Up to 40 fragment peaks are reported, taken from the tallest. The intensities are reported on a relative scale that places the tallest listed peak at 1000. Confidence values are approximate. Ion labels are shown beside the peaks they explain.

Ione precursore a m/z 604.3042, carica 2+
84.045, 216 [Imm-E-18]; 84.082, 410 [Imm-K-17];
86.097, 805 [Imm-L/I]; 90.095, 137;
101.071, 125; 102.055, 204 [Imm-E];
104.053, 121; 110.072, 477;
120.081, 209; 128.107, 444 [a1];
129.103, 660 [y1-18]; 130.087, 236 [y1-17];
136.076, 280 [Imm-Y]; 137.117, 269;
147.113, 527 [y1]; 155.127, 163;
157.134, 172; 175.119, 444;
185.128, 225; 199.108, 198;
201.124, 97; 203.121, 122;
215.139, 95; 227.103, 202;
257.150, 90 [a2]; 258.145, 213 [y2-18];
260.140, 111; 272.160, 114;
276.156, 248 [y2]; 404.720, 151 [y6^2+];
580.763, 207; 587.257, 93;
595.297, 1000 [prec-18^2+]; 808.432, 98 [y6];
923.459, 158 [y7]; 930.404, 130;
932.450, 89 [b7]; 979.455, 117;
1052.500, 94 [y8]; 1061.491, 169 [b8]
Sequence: [Acetyl]-IEDYRNVEK, fairly high, 90%
Modifications: acetylation on the N-terminus
Theoretical neutral mass: 1206.5881 Da
Precursor error: +4.8 ppm
Share of listed intensity explained: 61%
Protein: T-complex protein 1 subunit theta (CCT8, Q7K3J0)
Location: 151-159
Observed mass: 1206.594 Da
Order not shown by the fragments: Y4-V7

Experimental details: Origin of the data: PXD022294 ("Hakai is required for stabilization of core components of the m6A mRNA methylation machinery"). Sampled organism(s): Drosophila melanogaster. Recorded for this sample: strain: S2R+; material: cells; silac mix: Hakai knockdown (heavy) vs lacZ control knockdown (light), forward. Peptides were generated by digestion with trypsin. The peptide ions were fragmented by HCD; the mass spectrometer was Q Exactive Plus.